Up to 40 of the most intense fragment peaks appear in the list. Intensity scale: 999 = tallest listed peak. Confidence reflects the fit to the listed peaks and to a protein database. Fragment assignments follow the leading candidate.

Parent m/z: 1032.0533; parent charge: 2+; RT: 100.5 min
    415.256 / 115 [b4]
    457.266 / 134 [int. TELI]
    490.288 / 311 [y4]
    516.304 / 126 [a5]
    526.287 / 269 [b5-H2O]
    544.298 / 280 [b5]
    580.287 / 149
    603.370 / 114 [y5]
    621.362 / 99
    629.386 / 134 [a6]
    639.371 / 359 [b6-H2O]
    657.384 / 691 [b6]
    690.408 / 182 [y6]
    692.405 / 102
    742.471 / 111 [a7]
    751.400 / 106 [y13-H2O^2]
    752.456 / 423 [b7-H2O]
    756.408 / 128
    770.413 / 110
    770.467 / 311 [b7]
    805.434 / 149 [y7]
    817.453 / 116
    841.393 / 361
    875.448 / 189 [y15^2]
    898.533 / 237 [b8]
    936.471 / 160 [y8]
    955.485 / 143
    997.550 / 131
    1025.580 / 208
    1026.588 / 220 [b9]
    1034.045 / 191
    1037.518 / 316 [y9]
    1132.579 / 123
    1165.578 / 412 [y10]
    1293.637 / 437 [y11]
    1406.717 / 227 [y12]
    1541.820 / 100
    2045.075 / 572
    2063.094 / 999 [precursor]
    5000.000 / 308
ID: LTVTELIQQTMDSITELK (99%)
PTMs: none | Calculated mass: 2062.0868 Da | Share of listed intensity explained: 71% | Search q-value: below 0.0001 | Neutral mass: 2062.092 Da | Order taken from the database: L1-V3, T15-K18
Probably mixed in: LAQIC(cam)GIQIVVQAEELEELINFYQNR [z=3] - 580.287 [y4] | 756.408 [b7] | 841.393 [y6] | 997.550 [b9]

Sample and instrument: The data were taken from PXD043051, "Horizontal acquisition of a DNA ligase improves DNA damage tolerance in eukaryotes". The sample material stems from Adineta vaga. Sample details: material: whole animal soluble protein extract. The digesting enzyme was trypsin. Source instrument: timsTOF Pro.